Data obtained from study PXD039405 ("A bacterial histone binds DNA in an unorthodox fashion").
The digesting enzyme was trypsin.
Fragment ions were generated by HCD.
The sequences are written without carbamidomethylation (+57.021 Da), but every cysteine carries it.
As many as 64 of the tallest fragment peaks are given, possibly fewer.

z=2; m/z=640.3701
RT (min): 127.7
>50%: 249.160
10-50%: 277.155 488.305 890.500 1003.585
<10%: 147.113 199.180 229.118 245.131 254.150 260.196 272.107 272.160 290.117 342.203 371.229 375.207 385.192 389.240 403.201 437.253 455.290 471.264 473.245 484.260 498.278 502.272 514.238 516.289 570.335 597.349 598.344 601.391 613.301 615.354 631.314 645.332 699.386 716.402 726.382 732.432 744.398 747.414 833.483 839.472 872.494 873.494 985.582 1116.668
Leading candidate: YILGTMLVELK
Confidence: 99%
Elemental formula: C60H102N12O16S | Bonds covered: 10 of 10 | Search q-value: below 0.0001 | Measured neutral mass: 1278.726 Da | Residues whose order the peaks leave open: none
Explained peaks: {"147.11": "y1", "229.12": "internal-VE", "245.13": "internal-ML", "249.16": "a2", "254.15": "internal-LGT-H2O", "260.20": "y2", "272.11": "internal-GTM-H2O", "272.16": "internal-LGT", "277.16": "b2", "290.12": "internal-GTM", "342.20": "internal-LVE", "371.23": "y3-H2O", "389.24": "y3", "403.20": "internal-LGTM", "473.25": "internal-MLVE", "488.31": "y4", "601.39": "y5", "732.43": "y6", "833.48": "y7", "872.49": "y8-H2O", "873.49": "b8-H2O", "890.50": "y8", "985.58": "y9-H2O", "1003.59": "y9", "1116.67": "y10"}